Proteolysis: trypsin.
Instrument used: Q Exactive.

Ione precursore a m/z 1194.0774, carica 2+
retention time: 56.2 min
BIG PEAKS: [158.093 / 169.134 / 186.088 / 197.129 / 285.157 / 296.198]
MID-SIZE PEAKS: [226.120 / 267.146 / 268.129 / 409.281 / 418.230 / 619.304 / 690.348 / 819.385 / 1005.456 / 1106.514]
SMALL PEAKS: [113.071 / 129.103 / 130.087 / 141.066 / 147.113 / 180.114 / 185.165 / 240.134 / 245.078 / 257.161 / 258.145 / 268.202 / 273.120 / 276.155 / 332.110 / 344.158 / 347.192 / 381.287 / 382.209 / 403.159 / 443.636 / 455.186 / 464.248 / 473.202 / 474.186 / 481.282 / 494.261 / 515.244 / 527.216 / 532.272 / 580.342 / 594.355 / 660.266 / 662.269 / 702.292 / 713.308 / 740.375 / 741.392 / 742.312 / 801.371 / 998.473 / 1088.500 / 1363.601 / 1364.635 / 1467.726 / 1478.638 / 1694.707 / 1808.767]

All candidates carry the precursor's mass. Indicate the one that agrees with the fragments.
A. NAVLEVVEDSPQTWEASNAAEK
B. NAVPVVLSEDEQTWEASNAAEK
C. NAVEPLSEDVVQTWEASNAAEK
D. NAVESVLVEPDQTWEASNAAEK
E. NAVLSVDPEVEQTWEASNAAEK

Chosen: B (NAVPVVLSEDEQTWEASNAAEK).

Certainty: near certain, 99%
Annotation: 147.113 = y1, 276.155 = y2, 347.192 = y3, 418.230 = y4, 532.272 = y5, 619.304 = y6, 690.348 = y7, 819.385 = y8, 1005.456 = y9, 1106.514 = y10, 1363.601 = y12, 1478.638 = y13, 1694.707 = y15, 186.088 = b2, 285.157 = b3, 382.209 = b4, 481.282 = b5, 580.342 = b6, 129.103 = y1-18, 130.087 = y1-17, 258.145 = y2-18, 515.244 = y5-17, 801.371 = y8-18, 1088.500 = y10-18, 267.146 = b3-18, 268.129 = b3-17, 464.248 = b5-17, 158.093 = a2, 257.161 = a3, 169.134 = internal VP-28, 197.129 = internal VP, 245.078 = internal ED, 273.120 = internal ASN, 296.198 = internal VPV, 332.110 = internal SED, 344.158 = internal ASNA, 409.281 = internal PVVL, 474.186 = internal DEQT